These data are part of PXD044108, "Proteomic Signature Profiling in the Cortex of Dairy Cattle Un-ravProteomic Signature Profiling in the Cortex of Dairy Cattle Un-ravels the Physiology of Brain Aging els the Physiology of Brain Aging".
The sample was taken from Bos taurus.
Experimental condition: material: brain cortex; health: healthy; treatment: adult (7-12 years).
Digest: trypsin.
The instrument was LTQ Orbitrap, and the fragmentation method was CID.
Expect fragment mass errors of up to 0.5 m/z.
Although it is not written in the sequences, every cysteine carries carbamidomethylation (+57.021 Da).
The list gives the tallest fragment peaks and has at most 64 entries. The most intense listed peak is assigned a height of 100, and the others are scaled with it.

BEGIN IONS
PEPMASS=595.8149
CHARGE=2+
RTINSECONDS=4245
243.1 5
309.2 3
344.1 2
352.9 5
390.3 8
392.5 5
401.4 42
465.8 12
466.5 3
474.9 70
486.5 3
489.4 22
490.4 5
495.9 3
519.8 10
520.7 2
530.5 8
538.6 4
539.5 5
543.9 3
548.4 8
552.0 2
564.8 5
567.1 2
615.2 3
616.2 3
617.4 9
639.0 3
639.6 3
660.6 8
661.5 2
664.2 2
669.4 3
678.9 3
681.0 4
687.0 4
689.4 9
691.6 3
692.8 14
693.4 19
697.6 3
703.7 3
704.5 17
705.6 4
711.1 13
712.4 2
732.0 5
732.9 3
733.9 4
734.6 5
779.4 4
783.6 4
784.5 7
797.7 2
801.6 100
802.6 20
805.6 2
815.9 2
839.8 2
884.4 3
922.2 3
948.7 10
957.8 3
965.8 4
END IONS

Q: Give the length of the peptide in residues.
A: 10 residues.

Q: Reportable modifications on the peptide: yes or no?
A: Yes, record acetylation on the N-terminus.

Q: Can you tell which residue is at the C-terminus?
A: R, arginine.

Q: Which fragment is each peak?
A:
489.4,y4
617.4,y5
704.5,y6
801.6,y7
948.7,y8
474.9,y8²⁺
465.8,y8-H2O²⁺
530.5,y9-H2O²⁺
401.4,y7²⁺ or b7²⁺
490.4,y4 13C
705.6,y6 13C
802.6,y7 13C

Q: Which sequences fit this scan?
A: (+42.01)-AEFPSKVNTR, very high, 99%